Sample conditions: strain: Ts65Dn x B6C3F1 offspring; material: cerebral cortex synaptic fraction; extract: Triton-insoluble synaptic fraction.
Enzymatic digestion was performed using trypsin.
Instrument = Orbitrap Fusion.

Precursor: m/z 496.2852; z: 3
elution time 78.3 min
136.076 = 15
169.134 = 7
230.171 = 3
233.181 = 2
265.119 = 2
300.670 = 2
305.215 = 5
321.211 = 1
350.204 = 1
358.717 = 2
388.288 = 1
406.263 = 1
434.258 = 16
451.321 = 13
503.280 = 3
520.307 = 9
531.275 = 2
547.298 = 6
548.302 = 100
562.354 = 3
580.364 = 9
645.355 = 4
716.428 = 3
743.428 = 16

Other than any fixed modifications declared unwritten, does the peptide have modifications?
Yes, a TMTpro tag on the N-terminus and a TMTpro tag on K7.

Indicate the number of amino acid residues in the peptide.
The peptide has 7 residues.

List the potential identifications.
[TMTpro]-ENPVYEK[TMTpro] (confidence 0.99)

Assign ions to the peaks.
548.30  b2
743.43  y3
434.26  b1
136.08  Imm-Y
451.32  y1
520.31  a2
580.36  y2
305.22  intact tag
645.36  b3
562.35  y2-H2O
531.28  b2-NH3
406.26  a1

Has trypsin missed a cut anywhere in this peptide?
Zero missed sites.

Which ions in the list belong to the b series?
b1, b2 and b3.

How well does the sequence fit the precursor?
The theoretical m/z is 496.2848, which gives an error of +0.9 ppm.